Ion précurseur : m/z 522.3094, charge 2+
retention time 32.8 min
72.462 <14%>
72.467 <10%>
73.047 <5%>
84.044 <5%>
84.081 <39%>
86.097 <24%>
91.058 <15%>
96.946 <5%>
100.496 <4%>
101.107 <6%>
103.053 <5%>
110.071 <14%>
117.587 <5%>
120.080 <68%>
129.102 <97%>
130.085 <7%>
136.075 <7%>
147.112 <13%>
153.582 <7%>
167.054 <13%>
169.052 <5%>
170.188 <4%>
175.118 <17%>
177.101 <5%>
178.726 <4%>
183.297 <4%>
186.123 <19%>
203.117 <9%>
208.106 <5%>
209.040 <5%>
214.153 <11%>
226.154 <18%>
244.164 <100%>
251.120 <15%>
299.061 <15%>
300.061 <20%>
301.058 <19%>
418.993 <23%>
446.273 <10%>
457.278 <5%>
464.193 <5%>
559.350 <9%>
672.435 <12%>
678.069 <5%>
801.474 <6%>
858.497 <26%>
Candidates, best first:
- GKGELLASLR	0.99
Monoisotopic mass: 1042.6135 Da | Bond coverage: 6 of 9 | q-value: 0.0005 | Protein match: Uroporphyrin-III C-methyltransferase (NITMOv2_2023, A0A0K2GBW9) | Protein positions: 74-83 | Protein's organism: Nitrospira moscoviensis
Matched peaks:
* 175.12 = y1
* 446.27 = y4
* 559.35 = y5
* 672.44 = y6
* 801.47 = y7
* 858.50 = y8
* 186.12 = b2
* 84.04 = imm. E-H2O
* 84.08 = imm. K-NH3
* 86.10 = imm. L/I
* 101.11 = imm. K

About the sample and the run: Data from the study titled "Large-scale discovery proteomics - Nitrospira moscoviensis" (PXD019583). Source organism: Nitrospira moscoviensis. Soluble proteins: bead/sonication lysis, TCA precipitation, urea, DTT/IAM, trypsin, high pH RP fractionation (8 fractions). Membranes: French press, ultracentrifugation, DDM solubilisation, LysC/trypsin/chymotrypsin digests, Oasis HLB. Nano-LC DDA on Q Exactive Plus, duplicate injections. Recorded for this sample: run type: fraction series; strain: M-1; genome: NZ_CP011801.1; material: cells; medium: NOB mineral salts medium with nitrite; setting: membrane bioreactor, steady state; extract: soluble protein fraction, high pH reversed-phase fractionated; fraction: high pH fraction 5. The protease here was trypsin.